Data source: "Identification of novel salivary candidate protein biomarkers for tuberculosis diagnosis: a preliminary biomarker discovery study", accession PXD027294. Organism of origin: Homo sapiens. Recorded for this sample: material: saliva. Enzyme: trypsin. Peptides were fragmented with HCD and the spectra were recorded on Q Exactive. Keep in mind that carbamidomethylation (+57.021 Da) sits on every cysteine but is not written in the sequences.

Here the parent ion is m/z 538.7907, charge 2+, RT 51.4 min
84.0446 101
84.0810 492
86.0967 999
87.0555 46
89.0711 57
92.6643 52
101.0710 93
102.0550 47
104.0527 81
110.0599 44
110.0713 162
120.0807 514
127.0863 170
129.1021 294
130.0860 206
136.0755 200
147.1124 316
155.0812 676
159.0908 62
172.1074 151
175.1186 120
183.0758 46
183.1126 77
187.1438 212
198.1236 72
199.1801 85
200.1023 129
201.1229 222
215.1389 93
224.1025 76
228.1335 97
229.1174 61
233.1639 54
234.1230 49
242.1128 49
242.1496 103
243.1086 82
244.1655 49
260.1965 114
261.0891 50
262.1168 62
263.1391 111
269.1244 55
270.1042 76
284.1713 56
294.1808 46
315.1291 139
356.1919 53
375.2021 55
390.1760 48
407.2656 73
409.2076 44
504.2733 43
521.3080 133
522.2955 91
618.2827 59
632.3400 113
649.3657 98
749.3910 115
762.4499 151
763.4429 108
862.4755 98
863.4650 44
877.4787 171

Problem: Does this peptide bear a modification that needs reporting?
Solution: No, there is none to report.

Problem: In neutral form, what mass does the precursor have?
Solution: Result 1075.567 Da; calc: (m/z − 1.00728) × 2.

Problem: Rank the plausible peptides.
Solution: QLGEQNFIK
Match confidence: 0.99

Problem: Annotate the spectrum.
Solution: immonium E-H2O 84.0446, immonium K-NH3 84.0810, immonium L/I 86.0967, immonium N 87.0555, a1 101.0710, immonium E 102.0550, immonium F 120.0807, y1-H2O 129.1021, y1-NH3 130.0860, y1 147.1124, b2 242.1496, y2 260.1965, internal GEQ 315.1291, internal NFI 375.2021, internal QNF 390.1760, y3 407.2656, y4 521.3080, y5-NH3 632.3400, y5 649.3657